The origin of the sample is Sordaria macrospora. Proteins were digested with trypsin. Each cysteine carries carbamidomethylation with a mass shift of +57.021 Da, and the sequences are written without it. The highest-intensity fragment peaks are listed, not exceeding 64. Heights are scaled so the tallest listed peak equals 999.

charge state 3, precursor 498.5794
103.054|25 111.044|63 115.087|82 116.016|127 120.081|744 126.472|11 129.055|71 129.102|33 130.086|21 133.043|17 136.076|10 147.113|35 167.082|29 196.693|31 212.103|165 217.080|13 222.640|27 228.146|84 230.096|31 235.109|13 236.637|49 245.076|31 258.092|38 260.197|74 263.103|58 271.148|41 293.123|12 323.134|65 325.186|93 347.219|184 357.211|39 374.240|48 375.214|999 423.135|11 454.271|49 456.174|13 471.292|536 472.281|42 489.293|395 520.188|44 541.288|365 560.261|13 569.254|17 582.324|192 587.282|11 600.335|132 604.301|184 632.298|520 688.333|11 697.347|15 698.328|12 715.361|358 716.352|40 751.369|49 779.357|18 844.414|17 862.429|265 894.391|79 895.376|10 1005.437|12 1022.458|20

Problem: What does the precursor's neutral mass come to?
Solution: In daltons, 1492.716, from (m/z − 1.00728) × 3.

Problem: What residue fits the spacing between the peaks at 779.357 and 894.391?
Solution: The difference is 115.034, which corresponds to aspartate (D), residue mass 115.027.

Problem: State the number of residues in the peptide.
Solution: It has 12 residues.

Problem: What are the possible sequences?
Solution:
* RAFPCFDEPNLK (99%)

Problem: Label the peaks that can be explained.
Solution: 375.21 b3 | 120.08 imm F | 471.29 y4 | 632.30 b5 | 715.36 y6 | 862.43 y7 | 582.32 y5-H2O | 347.22 a3 | 604.30 a5 | 212.10 int. PN | 600.34 y5 | 325.19 int. PNL | 228.15 b2 | 894.39 b7 | 260.20 y2 | 263.10 int. FD | 454.27 y4-NH3 | 236.64 b4^2 | 751.37 a6 | 374.24 y3 | 520.19 int. PCFD | 357.21 y3-NH3 | 258.09 int. PC | 147.11 y1 | 129.10 y1-H2O | 230.10 int. PC-CO | 245.08 int. DE | 130.09 y1-NH3 | 1022.46 y8 | 779.36 b6 | 844.41 y7-H2O | 133.04 imm C(cam) | 697.35 y6-H2O | 217.08 int. DE-CO | 235.11 int. FD-CO | 560.26 y9^2 | 456.17 int. DEPN | 698.33 y6-NH3 | 423.14 int. CFD